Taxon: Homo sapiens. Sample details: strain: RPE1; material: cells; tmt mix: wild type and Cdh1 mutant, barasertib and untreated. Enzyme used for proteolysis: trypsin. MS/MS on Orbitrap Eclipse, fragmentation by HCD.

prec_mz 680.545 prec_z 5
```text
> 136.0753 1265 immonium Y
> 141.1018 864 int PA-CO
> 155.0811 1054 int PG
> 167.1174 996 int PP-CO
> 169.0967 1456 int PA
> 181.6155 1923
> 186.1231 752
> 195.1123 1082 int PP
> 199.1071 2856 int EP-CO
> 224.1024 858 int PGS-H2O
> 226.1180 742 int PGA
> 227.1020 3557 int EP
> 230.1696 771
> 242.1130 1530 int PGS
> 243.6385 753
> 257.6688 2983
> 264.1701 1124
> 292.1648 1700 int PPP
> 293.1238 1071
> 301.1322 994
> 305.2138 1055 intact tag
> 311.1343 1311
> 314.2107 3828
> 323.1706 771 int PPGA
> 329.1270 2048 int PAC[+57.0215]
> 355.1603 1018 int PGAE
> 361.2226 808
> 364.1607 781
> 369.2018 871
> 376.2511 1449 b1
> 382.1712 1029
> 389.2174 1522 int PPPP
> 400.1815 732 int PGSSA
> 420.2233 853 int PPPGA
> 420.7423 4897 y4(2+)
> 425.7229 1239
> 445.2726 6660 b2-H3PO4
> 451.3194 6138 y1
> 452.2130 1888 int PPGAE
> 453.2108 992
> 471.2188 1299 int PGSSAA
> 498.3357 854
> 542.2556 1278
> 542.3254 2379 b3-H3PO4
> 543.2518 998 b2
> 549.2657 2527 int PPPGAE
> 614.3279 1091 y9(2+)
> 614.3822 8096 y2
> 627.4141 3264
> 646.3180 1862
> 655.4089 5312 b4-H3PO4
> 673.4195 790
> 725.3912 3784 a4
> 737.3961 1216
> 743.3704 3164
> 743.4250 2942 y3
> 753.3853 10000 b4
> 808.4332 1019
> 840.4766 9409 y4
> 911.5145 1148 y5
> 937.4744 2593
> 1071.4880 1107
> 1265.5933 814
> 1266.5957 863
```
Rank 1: [+304.2071]-AS[+79.9663]PLPPPPPPPGAEPAC[+57.0215]PGSSAAAPEYK[+304.2071] (0.90)
Theoretical neutral mass: 3397.6915 Da
Share of listed intensity explained: 71%
Taxon: Homo sapiens
Order not shown by the fragments: P3-L4, P5-G19, S20-A23